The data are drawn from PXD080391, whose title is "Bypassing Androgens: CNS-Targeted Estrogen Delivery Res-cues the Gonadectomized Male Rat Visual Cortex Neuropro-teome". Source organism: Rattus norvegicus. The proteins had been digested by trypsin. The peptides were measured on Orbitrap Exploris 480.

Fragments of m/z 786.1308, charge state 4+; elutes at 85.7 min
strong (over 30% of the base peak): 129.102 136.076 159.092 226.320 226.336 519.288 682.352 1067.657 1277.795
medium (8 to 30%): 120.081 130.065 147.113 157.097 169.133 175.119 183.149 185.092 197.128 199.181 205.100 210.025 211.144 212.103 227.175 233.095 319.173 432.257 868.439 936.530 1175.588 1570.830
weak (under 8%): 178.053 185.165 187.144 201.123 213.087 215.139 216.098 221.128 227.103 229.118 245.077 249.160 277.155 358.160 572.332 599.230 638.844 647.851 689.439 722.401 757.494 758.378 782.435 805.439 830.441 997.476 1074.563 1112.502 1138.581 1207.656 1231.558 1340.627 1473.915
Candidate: TMLEDLGM[+15.9949]DDEGDDDPVPLPNVNAAILKK [possible, 60%]; alternatively anything else [possible, 40%]
Neutral mass: 3140.494 Da
Fragment assignments:
y1-H2O: 129.102
y1: 147.113
a2: 205.100
b2: 233.095
internal-LED: 358.160
y7: 757.494
y10: 1067.657
y12: 1277.795
y14: 1473.915